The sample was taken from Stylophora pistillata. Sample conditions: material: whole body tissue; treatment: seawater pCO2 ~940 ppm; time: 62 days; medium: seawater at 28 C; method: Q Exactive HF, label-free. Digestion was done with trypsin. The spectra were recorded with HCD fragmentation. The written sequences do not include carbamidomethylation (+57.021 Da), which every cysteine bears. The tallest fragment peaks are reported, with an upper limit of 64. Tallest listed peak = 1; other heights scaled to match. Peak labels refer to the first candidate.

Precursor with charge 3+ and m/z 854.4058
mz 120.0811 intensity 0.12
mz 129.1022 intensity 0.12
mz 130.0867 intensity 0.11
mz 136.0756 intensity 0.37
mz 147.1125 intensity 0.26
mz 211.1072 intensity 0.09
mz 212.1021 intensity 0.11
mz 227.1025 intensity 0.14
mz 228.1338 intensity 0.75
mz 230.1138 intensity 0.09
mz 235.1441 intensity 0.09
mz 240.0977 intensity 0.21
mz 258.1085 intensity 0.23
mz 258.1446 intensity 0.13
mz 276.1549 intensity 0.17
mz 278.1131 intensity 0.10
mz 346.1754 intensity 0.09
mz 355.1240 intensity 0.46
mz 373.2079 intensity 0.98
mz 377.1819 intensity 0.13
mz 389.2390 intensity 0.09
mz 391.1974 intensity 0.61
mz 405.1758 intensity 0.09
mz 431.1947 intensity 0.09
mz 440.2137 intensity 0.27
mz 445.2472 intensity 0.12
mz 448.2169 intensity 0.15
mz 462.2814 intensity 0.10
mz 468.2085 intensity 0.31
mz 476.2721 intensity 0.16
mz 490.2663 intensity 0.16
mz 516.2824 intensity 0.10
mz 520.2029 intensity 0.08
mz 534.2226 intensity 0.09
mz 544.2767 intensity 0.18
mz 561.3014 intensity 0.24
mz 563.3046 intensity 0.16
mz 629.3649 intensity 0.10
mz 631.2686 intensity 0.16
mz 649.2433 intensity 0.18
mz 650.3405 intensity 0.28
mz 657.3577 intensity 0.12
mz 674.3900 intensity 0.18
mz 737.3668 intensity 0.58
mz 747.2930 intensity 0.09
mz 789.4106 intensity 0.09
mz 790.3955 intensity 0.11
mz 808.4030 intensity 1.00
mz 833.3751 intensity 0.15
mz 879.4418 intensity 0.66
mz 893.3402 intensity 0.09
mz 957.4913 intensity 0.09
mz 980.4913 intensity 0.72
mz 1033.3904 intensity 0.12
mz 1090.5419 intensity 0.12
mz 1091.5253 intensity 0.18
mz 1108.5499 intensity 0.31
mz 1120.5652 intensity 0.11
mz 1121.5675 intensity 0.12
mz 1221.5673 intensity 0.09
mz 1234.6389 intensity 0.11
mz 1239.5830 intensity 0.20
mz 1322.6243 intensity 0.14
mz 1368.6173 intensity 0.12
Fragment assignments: 120.0811 imm(F), 129.1022 y1-H2O, 130.0867 y1-NH3, 136.0756 imm(Y), 147.1125 y1, 211.1072 b2-NH3, 212.1021 internal-QT-H2O, 228.1338 b2, 230.1138 internal-QT, 240.0977 internal-EQ-H2O, 258.1085 internal-EQ, 258.1446 y2-H2O, 276.1549 y2, 278.1131 internal-NY, 377.1819 internal-NYV, 389.2390 y3, 391.1974 b3, 405.1758 internal-FEQ, 448.2169 internal-NYVA, 476.2721 y4, 490.2663 b4, 520.2029 internal-DFEQ, 534.2226 internal-FEQE, 544.2767 b5-NH3, 561.3014 b5, 563.3046 y5, 650.3405 y6, 657.3577 b6-NH3, 674.3900 b6, 737.3668 y7, 789.4106 b7, 790.3955 y8-H2O, 808.4030 y8, 879.4418 y9, 980.4913 y10, 1090.5419 y11-H2O, 1091.5253 y11-NH3, 1108.5499 y11, 1221.5673 y12-H2O, 1239.5830 y12, 1322.6243 b11, 1368.6173 y13
Assignment: LNYVALDFEQEMQTAASSSSLEK
Probability correct: 0.99
Chemical formula: C110H173N27O41S | Calculated mass: 2560.2003 Da | Bonds covered: 19 of 22 | Neutral mass: 2560.196 Da